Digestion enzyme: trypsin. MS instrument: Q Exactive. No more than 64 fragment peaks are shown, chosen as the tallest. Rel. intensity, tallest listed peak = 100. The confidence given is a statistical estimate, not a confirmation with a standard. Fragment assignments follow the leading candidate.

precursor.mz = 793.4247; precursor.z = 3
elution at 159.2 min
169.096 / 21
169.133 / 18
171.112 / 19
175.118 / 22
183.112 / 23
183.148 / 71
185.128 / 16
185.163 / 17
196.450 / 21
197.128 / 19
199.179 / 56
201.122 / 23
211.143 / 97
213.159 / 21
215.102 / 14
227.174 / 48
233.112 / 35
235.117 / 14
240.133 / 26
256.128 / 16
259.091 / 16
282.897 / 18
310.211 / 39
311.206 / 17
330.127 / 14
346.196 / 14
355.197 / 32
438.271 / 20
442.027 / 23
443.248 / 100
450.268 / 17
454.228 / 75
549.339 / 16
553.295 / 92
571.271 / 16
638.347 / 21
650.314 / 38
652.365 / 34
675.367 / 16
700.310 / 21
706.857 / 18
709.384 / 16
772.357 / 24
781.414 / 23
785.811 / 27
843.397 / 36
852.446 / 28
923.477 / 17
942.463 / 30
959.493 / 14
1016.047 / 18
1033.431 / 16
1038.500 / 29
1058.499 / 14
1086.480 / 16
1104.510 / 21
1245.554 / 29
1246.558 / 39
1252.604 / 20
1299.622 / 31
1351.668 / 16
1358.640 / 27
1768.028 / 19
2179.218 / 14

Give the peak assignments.
443.25: y4, 553.30: b6, 454.23: b5, 310.21: int VPL, 233.11: y2, 652.37: b7, 852.45: b9, 240.13: int PAA, 1252.60: b13, 438.27: int PAAVV, 923.48: b10, 1351.67: b14, 346.20: y3, 215.10: b2, 330.13: int AEE

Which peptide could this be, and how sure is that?
VDPAAVVEAAAEEVLVTATVPLVD (very high, 99%)

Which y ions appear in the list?
y2, y3 and y4.

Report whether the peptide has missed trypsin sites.
Zero missed sites.

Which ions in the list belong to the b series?
b2, b5, b6, b7, b9, b10, b13 and b14.